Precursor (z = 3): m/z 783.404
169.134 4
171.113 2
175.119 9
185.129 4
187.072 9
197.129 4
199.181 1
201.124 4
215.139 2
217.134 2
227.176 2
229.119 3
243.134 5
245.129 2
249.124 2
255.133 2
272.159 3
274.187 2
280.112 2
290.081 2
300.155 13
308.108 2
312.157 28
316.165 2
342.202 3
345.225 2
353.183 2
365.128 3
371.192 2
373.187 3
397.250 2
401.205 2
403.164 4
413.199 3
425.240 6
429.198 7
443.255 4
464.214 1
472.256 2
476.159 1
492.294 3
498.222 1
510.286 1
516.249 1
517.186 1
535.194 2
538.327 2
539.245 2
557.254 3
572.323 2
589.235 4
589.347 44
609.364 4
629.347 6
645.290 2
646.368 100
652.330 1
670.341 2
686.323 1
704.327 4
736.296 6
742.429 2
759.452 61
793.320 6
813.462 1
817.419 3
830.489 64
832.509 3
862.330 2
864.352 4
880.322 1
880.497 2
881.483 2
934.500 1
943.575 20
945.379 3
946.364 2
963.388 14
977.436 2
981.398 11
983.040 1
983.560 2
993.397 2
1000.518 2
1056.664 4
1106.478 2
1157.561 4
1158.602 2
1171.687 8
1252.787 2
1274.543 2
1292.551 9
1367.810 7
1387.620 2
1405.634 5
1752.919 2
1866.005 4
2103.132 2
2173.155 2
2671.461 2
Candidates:
* DALEC[Carbamidomethyl]FGSTPVDLLAIGPFAVR | 0.99
Modifications: carbamidomethylation on C5; Molecular formula: C106H166N26O32S; Theoretical neutral mass: 2347.1882 Da; Matched intensity: 85%; Backbone bonds with an ion: 18 of 21; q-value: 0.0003; Taxon: Streptomyces rimosus; Precursor neutral mass: 2347.190 Da; Order not fixed by the main ion series: D1-A2, S8-T9, P10-V11
Assigned peaks:
175.12  y1
274.19  y2
345.23  y3
492.29  y4
589.35  y5
646.37  y6
759.45  y7
830.49  y8
943.58  y9
1056.66  y10
1171.69  y11
1367.81  y13
880.50  y17^2
187.07  b2
300.16  b3
429.20  b4
589.24  b5
736.30  b6
793.32  b7
981.40  b9
1292.55  b12
1405.63  b13
572.32  y5-NH3
629.35  y6-NH3
742.43  y7-NH3
813.46  y8-NH3
963.39  b9-H2O
1274.54  b12-H2O
1387.62  b13-H2O
272.16  a3
401.21  a4
169.13  internal PV-CO
171.11  internal IG
185.13  internal AL
197.13  internal PV
199.18  internal LL-CO
201.12  internal DL-CO
215.14  internal LE-CO
217.13  internal PF-CO
227.18  internal LL
229.12  internal DL
243.13  internal LE
245.13  internal PF
280.11  internal C[Carbamidomethyl]F-CO
290.08  internal EC[Carbamidomethyl]
308.11  internal C[Carbamidomethyl]F
312.16  internal PVD
316.17  internal PFA
342.20  internal DLL
365.13  internal C[Carbamidomethyl]FG
373.19  internal GPFA
403.16  internal LEC[Carbamidomethyl]
425.24  internal PVDL
538.33  internal PVDLL
609.36  internal PVDLLA

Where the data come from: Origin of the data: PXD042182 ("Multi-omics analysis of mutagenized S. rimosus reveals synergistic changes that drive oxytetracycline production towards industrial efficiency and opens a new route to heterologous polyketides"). The sample material stems from Streptomyces rimosus subsp. rimosus. Sample details: material: cells. Proteolysis: trypsin. Mass spectrometer used: Q Exactive HF. Processing: isotope clusters collapsed and converted to charge 1; other peaks left as measured.